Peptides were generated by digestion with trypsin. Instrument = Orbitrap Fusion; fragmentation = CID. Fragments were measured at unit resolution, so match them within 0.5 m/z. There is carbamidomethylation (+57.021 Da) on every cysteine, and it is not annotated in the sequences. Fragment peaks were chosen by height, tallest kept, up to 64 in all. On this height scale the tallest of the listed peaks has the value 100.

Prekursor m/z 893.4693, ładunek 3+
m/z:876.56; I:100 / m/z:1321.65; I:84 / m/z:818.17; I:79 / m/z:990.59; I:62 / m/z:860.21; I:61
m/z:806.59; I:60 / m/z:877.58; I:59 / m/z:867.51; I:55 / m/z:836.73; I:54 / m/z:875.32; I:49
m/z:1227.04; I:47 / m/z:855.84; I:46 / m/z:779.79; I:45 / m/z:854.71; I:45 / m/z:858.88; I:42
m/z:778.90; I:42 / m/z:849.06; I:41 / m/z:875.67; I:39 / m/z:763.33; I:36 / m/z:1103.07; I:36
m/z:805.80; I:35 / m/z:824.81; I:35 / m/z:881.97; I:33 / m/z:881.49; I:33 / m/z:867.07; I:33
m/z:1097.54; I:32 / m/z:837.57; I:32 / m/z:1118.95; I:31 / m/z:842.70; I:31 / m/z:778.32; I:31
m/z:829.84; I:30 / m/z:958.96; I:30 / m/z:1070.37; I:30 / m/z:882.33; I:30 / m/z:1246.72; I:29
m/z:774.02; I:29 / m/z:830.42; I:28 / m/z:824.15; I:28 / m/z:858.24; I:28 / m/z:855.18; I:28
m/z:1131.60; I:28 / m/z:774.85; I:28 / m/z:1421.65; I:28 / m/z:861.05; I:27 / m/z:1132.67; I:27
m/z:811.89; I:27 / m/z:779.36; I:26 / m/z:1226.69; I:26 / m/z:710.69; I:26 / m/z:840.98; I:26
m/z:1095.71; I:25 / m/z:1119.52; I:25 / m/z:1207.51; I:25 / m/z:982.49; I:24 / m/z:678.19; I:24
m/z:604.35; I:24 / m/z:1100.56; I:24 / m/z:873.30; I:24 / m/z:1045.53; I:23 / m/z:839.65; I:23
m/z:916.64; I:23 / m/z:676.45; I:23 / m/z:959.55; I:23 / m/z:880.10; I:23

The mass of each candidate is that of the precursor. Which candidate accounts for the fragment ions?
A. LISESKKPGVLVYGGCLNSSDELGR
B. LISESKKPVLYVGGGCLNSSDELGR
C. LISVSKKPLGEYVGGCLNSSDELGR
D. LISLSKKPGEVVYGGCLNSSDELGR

Choice B (LISESKKPVLYVGGGCLNSSDELGR). b and y ions matched to peaks: 11 for A, 16 for B, 10 for C and 11 for D.

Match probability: 0.99
Peak annotations:
m/z 604.35: y(11)²⁺
m/z 676.45: y(6)
m/z 763.33: y(7)
m/z 778.90: b(22)³⁺
m/z 849.06: y(16)²⁺
m/z 958.96: b(18)²⁺
m/z 982.49: b(9)
m/z 990.59: y(9)
m/z 1045.53: b(20)²⁺
m/z 1095.71: b(10)
m/z 1103.07: b(21)²⁺
m/z 1118.95: y(21)²⁺
m/z 1207.51: y(11)
m/z 1227.04: y(23)²⁺
m/z 1321.65: y(13)